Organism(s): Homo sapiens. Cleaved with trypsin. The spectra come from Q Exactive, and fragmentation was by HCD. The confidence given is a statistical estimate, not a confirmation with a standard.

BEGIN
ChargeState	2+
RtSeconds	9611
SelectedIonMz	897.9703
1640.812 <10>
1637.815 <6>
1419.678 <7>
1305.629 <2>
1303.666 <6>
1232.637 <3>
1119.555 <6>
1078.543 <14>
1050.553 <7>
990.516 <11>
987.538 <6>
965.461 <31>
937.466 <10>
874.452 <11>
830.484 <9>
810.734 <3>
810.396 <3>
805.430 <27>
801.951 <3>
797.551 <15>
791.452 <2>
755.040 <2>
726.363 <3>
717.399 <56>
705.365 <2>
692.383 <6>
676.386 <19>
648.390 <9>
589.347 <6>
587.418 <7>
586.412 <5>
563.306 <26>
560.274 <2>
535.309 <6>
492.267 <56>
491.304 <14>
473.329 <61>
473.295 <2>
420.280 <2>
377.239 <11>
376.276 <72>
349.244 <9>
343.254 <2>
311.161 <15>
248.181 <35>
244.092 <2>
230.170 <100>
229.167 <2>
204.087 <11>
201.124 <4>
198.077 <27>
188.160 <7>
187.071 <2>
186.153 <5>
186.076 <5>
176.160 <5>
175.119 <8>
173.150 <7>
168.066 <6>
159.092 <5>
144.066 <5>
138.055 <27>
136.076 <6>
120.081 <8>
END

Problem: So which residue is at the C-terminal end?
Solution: Lysine, i.e. K.

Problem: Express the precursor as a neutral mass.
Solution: Using (m/z − 1.00728) × 2, the mass is 1793.926 Da.

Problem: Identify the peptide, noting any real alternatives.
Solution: (tmt)-FDALEC(cam)LPEDK(tmt) (0.99)

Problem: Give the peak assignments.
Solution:
120.081: immonium F
187.071: internal-DA
230.170: intact tag
349.244: a1
376.276: y1
377.239: b1
473.295: y2-H2O
491.304: y2
492.267: b2
535.309: a3
563.306: b3
648.390: a4
676.386: b4
717.399: y4
805.430: b5
830.484: y5
937.466: a6
965.461: b6
990.516: y6
1050.553: a7
1078.543: b7
1119.555: y7
1232.637: y8
1303.666: y9
1419.678: b10

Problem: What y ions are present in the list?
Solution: y1, y2, y4, y5, y6, y7, y8 and y9.